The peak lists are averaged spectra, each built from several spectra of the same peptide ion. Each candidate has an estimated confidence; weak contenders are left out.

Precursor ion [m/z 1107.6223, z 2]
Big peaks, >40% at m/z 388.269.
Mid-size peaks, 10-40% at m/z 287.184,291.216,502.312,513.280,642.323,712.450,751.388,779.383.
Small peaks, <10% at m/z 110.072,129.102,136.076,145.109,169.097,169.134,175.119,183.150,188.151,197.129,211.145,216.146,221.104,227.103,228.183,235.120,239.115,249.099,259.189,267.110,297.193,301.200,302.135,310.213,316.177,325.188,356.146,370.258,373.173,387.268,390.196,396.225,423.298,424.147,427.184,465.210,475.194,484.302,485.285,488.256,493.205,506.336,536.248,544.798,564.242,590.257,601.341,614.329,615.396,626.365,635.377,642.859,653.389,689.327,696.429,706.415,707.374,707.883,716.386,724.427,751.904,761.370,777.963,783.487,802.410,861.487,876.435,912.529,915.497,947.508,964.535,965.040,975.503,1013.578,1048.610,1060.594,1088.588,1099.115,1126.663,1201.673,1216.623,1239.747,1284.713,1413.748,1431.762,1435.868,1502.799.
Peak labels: y1 = 291.216 | y2 = 388.269 | y3 = 502.312 | y4 = 615.396 | y5 = 712.450 | y6 = 783.487 | y7 = 912.529 | y8 = 1013.578 | y9 = 1126.663 | y10 = 1239.747 | y12 = 1435.868 | y16++ = 964.535 | b1 = 216.146 | b2 = 287.184 | b4 = 513.280 | b5 = 642.323 | b6 = 779.383 | b7 = 876.435 | b8 = 975.503 | b9 = 1088.588 | b9++ = 544.798 | b10 = 1201.673 | b10++ = 601.341 | b12 = 1431.762 | b12++ = 716.386 | b13 = 1502.799 | b13++ = 751.904 | y2-H2O = 370.258 | y3-H2O = 484.302 | y3-NH3 = 485.285 | y13-H2O++ = 777.963 | b6-H2O = 761.370 | b11-H2O = 1284.713 | b11-H2O++ = 642.859 | b12-H2O = 1413.748 | b12-H2O++ = 707.374 | a1 = 188.151 | a2 = 259.189 | a5 = 614.329 | a6 = 751.388 | a8 = 947.508 | a9 = 1060.594 | precursor-NH3++ = 1099.115 | int(AP) = 169.097 | int(PV-CO) = 169.134 | int(PL-CO) = 183.150 | int(PV) = 197.129 | int(PL) = 211.145 | int(PE) = 227.103 | int(HP) = 235.120 | int(EH-CO) = 239.115 | int(EH-H2O) = 249.099 | int(EH) = 267.110 | int(TEA) = 302.135 | int(PVL) = 310.213 | int(PLN) = 325.188 | int(PEE) = 356.146 | int(APLN) = 396.225 | int(PVLL) = 423.298 | int(APEE) = 427.184 | int(PEEH) = 493.205 | int(PEEHP) = 590.257 | int(PVLLTE) = 653.389 | int(PEEHPV) = 689.327 | Imm-H = 110.072 | tag ion = 145.109 | b12-H2O++ 13C = 707.883 | y16++ 13C = 965.040
Possible sequences: {"(itraq4)-AAPEEHPVLLTEAPLNPK(itraq4)": "high, 99%"}
Mods: an iTRAQ 4-plex tag on the N-terminus and an iTRAQ 4-plex tag on K18; Elemental formula: C95[13C]6H164N24[15N]2O29; Calculated mass: 2213.2300 Da; Bond coverage: 16 of 17; Protein's organism: Plasmodium falciparum; Residues the ladder does not order: P3-E4

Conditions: Sample origin: Plasmodium falciparum. Spectra were acquired by HCD fragmentation.